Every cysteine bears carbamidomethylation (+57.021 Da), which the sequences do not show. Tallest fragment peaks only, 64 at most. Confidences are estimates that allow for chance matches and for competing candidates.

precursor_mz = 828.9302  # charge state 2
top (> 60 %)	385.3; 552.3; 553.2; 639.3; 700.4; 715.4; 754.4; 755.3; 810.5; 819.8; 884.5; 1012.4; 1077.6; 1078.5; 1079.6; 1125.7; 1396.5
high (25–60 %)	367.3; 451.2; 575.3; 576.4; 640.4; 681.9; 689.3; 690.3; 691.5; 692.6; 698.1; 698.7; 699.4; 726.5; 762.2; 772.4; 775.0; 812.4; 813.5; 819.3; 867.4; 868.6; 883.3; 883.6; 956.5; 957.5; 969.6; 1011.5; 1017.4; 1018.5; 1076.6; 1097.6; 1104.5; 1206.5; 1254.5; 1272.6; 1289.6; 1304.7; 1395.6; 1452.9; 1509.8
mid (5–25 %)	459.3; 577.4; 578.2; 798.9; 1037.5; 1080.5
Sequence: MDALEQQLETIPLR
Assignment confidence: 0.60
Other candidates: none of these 0.40
Neutral mass: 1655.846 Da
Identified fragments: 385.3 [y3]; 969.6 [y8]; 1097.6 [y9]; 1272.6 [b11]; 367.3 [y3-H2O]; 819.8 [prec-H2O²⁺]

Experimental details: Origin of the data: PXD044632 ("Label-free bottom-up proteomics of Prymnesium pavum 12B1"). The origin of the sample is Prymnesium parvum. Experimental condition: strain: 12B1; material: lyophilized cell pellet; extract: tryptic peptides (urea/SDS lysate). Cleaved with trypsin. Fragment spectra were generated by CID and measured on Orbitrap Fusion. The fragment scans are low resolution (about ±0.5 m/z).